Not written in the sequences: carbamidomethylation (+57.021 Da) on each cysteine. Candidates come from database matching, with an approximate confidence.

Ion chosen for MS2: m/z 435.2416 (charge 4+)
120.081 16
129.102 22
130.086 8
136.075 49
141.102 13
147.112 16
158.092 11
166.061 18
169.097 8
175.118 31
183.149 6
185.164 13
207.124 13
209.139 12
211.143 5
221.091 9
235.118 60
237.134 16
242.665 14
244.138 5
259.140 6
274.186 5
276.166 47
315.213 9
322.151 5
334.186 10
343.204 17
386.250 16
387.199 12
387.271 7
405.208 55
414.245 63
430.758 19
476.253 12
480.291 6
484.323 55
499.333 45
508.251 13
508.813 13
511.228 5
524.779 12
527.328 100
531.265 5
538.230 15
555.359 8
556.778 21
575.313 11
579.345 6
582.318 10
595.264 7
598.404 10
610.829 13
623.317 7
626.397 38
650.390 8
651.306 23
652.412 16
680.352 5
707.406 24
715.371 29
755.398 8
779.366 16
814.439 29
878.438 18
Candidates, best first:
#1 RSVALVPHVGM[+15.9949]GLETR - near certain
Molecular formula: C74H128N24O22S; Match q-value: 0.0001
Peaks accounted for: 158.09 = y1-NH3, 175.12 = y1, 207.12 = int. PH-CO, 209.14 = int. HV-CO, 235.12 = int. PH, 237.13 = int. HV, 244.14 = b2, 259.14 = y2-NH3, 276.17 = y2, 315.21 = a3, 334.19 = int. VPH, 343.20 = b3, 386.25 = a4, 387.20 = y3-H2O, 405.21 = y3, 414.25 = b4, 430.76 = b8(2+), 476.25 = y9-CH4SO(2+), 480.29 = b9(2+), 499.33 = a5, 508.25 = y9(2+), 524.78 = y10-CH4SO(2+), 527.33 = b5, 556.78 = y10(2+), 575.31 = y5, 582.32 = b11(2+), 595.26 = int. PHVGM[+15.9949]G, 598.40 = a6, 610.83 = b12(2+), 626.40 = b6, 715.37 = y7-CH4SO, 779.37 = y7, 814.44 = y8-CH4SO, 878.44 = y8

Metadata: The study's record names Aedes aegypti and Dengue virus. Digestion: trypsin.